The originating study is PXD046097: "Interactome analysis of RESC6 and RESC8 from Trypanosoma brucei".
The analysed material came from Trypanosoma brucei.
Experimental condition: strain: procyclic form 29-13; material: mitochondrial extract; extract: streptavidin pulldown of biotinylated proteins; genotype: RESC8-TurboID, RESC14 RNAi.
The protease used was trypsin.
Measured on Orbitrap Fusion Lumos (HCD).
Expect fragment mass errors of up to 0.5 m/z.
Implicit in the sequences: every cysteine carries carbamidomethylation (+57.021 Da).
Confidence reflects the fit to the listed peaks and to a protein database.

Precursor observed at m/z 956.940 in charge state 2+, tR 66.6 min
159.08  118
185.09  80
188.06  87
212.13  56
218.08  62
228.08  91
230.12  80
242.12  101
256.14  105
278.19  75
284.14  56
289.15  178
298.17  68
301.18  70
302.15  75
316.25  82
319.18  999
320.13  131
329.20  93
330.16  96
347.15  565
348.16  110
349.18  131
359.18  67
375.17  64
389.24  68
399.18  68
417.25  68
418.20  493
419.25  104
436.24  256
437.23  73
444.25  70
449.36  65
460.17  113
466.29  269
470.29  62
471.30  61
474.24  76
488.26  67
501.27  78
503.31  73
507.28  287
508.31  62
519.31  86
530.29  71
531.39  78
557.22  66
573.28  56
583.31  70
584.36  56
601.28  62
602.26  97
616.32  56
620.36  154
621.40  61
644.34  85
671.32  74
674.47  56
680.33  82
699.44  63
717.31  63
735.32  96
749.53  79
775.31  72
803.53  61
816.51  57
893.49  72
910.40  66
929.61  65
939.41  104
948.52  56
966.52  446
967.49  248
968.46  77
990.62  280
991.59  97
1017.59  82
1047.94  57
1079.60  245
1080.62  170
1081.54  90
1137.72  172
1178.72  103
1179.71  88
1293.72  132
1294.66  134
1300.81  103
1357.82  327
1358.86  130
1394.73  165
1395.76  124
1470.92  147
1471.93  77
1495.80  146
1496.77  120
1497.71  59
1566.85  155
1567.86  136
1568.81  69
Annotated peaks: y2 = 278.19; y3 = 349.18; y4 = 436.24; y5 = 507.28; y7 = 749.53; y9 = 966.52; y10 = 1079.60; y11 = 1178.72; y12 = 1293.72; y13 = 1394.73; y14 = 1495.80; y15 = 1566.85; b2 = 347.15; b3 = 418.20; b4 = 519.31; b6 = 735.32; b2-H2O = 329.20; b2-NH3 = 330.16; b4-H2O = 501.27; b5-H2O = 602.26; b6-H2O = 717.31; b7-H2O = 816.51; b8-H2O = 929.61; a2 = 319.18; b5 or y6 = 620.36; Imm-W = 159.08; y4 isotope = 437.23; y5 isotope = 508.31; y9 isotope = 967.49; y10 isotope = 1080.62; y11 isotope = 1179.71; y12 isotope = 1294.66; y13 isotope = 1395.76; y14 isotope = 1496.77; y15 isotope = 1567.86
Proposed peptide: CWATTDVIGCEIASAMK (99%)
PTMs: only the fixed ones; Formula: C80H129N21O27S3; Matched intensity: 52%; Backbone bonds with an ion: 12 of 16; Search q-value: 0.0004